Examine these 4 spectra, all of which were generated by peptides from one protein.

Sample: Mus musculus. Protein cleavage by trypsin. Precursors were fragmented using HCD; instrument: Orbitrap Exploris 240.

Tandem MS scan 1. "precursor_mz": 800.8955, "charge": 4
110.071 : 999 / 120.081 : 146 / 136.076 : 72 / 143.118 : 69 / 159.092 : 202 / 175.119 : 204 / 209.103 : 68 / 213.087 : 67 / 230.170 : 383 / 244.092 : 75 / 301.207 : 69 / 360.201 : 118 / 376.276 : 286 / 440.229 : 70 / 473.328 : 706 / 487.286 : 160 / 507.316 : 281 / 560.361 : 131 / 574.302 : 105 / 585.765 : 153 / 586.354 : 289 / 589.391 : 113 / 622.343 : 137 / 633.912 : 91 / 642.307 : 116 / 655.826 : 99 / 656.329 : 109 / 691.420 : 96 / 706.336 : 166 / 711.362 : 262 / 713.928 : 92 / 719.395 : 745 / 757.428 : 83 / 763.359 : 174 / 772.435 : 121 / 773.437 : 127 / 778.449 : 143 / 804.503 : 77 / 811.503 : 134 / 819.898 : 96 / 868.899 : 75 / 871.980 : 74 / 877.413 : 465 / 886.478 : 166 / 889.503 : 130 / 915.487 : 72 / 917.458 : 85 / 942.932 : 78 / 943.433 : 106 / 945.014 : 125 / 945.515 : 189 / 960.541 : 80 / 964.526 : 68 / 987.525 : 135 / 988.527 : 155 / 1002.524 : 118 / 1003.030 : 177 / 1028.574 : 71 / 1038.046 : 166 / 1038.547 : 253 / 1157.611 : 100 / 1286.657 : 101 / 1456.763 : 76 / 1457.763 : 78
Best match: [TMT6plex]-DGTAHPAMC[Carbamidomethyl]LQNLDMLNEAGLPDMK[TMT6plex]
Match confidence: almost certain
Runners-up: none close
Fragment annotation: {"imm H": 110.071, "AH internal": 209.103, "PD internal": 213.087, "intact tag": 230.170, "NE internal": 244.092, "y4 2+": 360.201, "y1": 376.276, "b7 2+": 440.229, "y2": 507.316, "b4": 574.302, "b9 2+": 585.765, "y3": 622.343, "b10 2+": 642.307, "b11 2+": 706.336, "b5": 711.362, "y4": 719.395, "b12 2+": 763.359, "b13 2+": 819.898, "b14-NH3 2+": 868.899, "b14 2+": 877.413, "y6": 889.503, "b15 2+": 942.932, "b15 2+ iso1": 943.433, "y7": 960.541}
Another precursor seems to contribute: [TMT6plex]-AWVWNTHADFADEC[Carbamidomethyl]PK[TMT6plex]PELLAIR, charge 4, m/z 800.17; its peaks: y1 175.119, b2 487.286, b3 586.354, b4 772.435, y7 811.503, b5 886.478, b6 987.525

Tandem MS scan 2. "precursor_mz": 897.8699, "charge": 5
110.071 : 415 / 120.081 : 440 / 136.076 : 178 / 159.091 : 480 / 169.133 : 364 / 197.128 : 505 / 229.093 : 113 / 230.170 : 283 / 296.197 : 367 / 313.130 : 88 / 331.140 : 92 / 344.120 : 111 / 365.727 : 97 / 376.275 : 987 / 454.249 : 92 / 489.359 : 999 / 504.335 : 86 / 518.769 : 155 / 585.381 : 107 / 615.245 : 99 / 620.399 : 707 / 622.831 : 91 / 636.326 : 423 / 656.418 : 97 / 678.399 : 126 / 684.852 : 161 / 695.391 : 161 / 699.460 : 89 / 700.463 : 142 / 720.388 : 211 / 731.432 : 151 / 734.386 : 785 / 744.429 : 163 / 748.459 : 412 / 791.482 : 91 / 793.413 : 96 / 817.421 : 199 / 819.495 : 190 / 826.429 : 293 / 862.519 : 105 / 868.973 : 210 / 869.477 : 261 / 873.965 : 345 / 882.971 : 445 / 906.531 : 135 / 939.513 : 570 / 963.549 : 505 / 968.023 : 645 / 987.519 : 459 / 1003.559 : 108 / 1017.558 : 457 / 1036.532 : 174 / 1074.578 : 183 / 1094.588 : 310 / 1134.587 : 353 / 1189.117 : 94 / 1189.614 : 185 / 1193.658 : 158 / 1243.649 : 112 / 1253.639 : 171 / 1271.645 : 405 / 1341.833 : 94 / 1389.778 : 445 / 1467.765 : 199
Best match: [TMT6plex]-ELLASEDFHPVPSIIGVNNDEFGWSIPVVMGSAQMIK[TMT6plex]
Match confidence: almost certain
Runners-up: none close
Fragment annotation: {"imm H": 110.071, "imm F": 120.081, "imm W": 159.091, "PV-CO internal": 169.133, "PV internal": 197.128, "NN internal": 229.093, "intact tag": 230.170, "PVV internal": 296.197, "GWS-H2O internal": 313.130, "GWS internal": 331.140, "NND internal": 344.120, "y1": 376.275, "y2": 489.359, "b3": 585.381, "y3": 620.399, "b9 2+": 636.326, "b4": 656.418, "b10 2+": 684.852, "y11 2+": 695.391, "y4-NH3": 731.432, "b11 2+": 734.386, "y4": 748.459, "b13-H2O 2+": 817.421, "y5": 819.495, "b13 2+": 826.429, "b14-H2O 2+": 873.965, "b14 2+": 882.971, "y6": 906.531, "b15 2+": 939.513, "y7": 963.549, "b16 2+": 968.023, "b7": 987.519, "b17 2+": 1017.558, "b18 2+": 1074.578, "y8": 1094.588, "b8": 1134.587, "b20 2+": 1189.117, "b20 2+ iso1": 1189.614, "y9": 1193.658, "a9": 1243.649, "b21 2+": 1253.639, "b9": 1271.645, "y11": 1389.778, "b11": 1467.765}

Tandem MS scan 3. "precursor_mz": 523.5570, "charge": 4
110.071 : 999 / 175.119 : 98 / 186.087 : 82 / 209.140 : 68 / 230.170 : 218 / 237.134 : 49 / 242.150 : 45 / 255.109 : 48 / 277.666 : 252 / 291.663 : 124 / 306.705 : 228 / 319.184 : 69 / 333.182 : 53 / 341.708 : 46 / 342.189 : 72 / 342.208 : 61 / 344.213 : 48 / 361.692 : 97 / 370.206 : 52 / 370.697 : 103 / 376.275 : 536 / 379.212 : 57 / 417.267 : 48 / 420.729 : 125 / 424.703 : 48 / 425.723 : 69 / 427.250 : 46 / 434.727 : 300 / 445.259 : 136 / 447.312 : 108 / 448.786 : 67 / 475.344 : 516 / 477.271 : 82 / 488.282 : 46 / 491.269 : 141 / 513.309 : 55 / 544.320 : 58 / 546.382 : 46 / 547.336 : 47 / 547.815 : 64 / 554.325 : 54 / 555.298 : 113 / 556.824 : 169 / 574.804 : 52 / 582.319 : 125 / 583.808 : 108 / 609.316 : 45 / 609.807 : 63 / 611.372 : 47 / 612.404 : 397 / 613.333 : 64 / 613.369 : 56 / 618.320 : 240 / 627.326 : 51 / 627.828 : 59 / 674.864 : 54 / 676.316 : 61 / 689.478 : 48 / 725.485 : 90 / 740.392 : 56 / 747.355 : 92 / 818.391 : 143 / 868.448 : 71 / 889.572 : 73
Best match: [TMT6plex]-NTHTGQIQGSLIHVK[TMT6plex]
Match confidence: almost certain
Runners-up: none close
Fragment annotation: {"imm H": 110.071, "GQ internal": 186.087, "HV-CO internal": 209.140, "intact tag": 230.170, "HV internal": 237.134, "QI internal": 242.150, "b3 2+": 291.663, "y3 2+": 306.705, "b4-H2O 2+": 333.182, "b4 2+": 342.189, "b1": 344.213, "b5-H2O 2+": 361.692, "QIQ internal": 370.206, "b5 2+": 370.697, "y1": 376.275, "a2": 417.267, "b6-H2O 2+": 425.723, "b2-H2O": 427.250, "b6 2+": 434.727, "b2": 445.259, "y2": 475.344, "b7 2+": 491.269, "y8-NH3 2+": 547.336, "a3": 554.325, "b8 2+": 555.298, "b9-H2O 2+": 574.804, "b3": 582.319, "b9 2+": 583.808, "y3": 612.404, "b10-H2O 2+": 618.320, "b10 2+": 627.326, "b10 2+ iso1": 627.828, "b11-H2O 2+": 674.864, "y4": 725.485, "b5": 740.392, "b6": 868.448}

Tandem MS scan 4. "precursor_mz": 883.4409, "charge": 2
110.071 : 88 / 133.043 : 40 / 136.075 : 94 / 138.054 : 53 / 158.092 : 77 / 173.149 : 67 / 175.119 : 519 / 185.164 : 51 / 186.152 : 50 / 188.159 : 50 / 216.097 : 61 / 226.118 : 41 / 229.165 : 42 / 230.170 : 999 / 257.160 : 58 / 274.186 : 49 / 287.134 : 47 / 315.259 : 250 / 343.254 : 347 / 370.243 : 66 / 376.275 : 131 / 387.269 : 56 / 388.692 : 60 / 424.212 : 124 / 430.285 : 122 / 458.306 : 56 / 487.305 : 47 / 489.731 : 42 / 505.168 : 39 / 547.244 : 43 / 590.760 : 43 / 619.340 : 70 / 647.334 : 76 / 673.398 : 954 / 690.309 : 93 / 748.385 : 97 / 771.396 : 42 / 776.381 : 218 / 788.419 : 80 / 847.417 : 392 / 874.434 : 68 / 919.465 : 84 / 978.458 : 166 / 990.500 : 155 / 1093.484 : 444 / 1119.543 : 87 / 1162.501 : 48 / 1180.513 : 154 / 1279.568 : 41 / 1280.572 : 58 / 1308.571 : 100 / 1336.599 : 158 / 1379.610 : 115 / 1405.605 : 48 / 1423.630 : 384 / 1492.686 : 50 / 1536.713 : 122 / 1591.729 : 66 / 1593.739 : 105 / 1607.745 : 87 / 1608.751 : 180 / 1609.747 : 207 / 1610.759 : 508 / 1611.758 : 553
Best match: [TMT6plex]-LSGC[Carbamidomethyl]EAMDSQALVR
Match confidence: almost certain
Runners-up: none close
Fragment annotation: {"imm C(cam)": 133.043, "y1-NH3": 158.092, "y1": 175.119, "SQ internal": 216.097, "intact tag": 230.170, "y2-NH3": 257.160, "y2": 274.186, "SQA internal": 287.134, "a1": 315.259, "b1": 343.254, "y3-NH3": 370.243, "y3": 387.269, "b2": 430.285, "y4": 458.306, "b3": 487.305, "a4": 619.340, "b4": 647.334, "y6": 673.398, "a5": 748.385, "y7-NH3": 771.396, "b5": 776.381, "y7": 788.419, "b6": 847.417, "parent-H2O 2+": 874.434, "y8": 919.465, "b7": 978.458, "y9": 990.500, "b8": 1093.484, "y10": 1119.543, "b9-H2O": 1162.501, "b9": 1180.513, "y11": 1279.568, "a10": 1280.572, "b10": 1308.571, "y12": 1336.599, "b11": 1379.610, "y13-H2O": 1405.605, "y13": 1423.630, "b12": 1492.686}

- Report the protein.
  Acylcarnitine hydrolase (Ces2c, Q91WG0).

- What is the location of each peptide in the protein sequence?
  NTHTGQIQGSLIHVK (37-51), DGTAHPAMCLQNLDMLNEAGLPDMK (89-113), LSGCEAMDSQALVR (279-292), ELLASEDFHPVPSIIGVNNDEFGWSIPVVMGSAQMIK (327-363).

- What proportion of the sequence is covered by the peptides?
  16% coverage, from 91 of 561 residues.